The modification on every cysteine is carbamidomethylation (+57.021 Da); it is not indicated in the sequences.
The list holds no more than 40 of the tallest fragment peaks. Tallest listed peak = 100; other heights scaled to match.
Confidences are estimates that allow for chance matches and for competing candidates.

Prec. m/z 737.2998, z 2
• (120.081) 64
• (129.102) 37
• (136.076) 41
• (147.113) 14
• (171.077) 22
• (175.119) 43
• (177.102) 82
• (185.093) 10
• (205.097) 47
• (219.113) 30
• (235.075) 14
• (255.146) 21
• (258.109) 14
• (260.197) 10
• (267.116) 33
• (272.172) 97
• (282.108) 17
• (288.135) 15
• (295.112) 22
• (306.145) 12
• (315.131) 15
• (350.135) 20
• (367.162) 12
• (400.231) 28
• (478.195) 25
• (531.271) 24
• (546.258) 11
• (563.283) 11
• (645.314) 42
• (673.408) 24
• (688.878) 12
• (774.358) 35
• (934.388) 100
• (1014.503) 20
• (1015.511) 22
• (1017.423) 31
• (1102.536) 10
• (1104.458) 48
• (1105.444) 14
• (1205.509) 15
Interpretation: GFTSM[+15.9949]CENMQPR (confidence 99%)
Modifications: oxidation on M5 | Elemental formula: C58H92N18O21S3 | Calculated mass: 1472.5847 Da | Precursor error: +0.3 ppm | Explained intensity: 62% | Cleavages seen: 9 of 11 | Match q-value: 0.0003 | Stretches of unproven order: G1-F2, S4-M5
Ion assignments: 120.081 Imm-F | 175.119 y1 | 177.102 a2 | 205.097 b2 | 235.075 internal-SM[+15.9949] | 255.146 y2-NH3 | 272.172 y2 | 288.135 b3-H2O | 306.145 b3 | 400.231 y3 | 531.271 y4 | 645.314 y5 | 774.358 y6 | 934.388 y7 | 1017.423 y8-CH4SO | 1104.458 y9-CH4SO | 1205.509 y10-CH4SO

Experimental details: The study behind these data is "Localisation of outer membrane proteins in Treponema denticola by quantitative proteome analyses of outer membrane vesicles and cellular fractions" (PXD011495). Biological source: Treponema denticola ATCC 35405. The sample: strain: ATCC 35405. The digesting enzyme was trypsin. For these measurements the instrument was Q Exactive and fragmentation was done by HCD.